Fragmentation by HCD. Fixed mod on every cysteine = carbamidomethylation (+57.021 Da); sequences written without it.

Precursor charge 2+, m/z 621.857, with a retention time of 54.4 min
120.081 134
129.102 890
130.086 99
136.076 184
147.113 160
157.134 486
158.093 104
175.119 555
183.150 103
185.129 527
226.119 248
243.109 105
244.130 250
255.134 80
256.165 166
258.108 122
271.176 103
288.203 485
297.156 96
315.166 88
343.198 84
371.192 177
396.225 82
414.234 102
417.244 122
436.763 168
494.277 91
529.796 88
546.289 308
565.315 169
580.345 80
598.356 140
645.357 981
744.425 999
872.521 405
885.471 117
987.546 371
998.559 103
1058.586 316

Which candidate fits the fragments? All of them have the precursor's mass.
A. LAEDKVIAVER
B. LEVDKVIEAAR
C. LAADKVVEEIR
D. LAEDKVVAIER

(C)

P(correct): 99%
Peaks accounted for: 157.134: a2, 158.093: y1-17, 175.119: y1, 185.129: b2, 244.130: DK internal, 256.165: b3, 258.108: AAD internal, 271.176: y2-17, 288.203: y2, 315.166: ADK internal, 343.198: a4, 371.192: b4, 414.234: ADKV internal, 417.244: y3, 436.763: y7^2, 494.277: y8^2, 529.796: y9^2, 546.289: y4, 565.315: y10^2, 580.345: b6-18, 598.356: b6, 645.357: y5, 744.425: y6, 872.521: y7, 987.546: y8, 1058.586: y9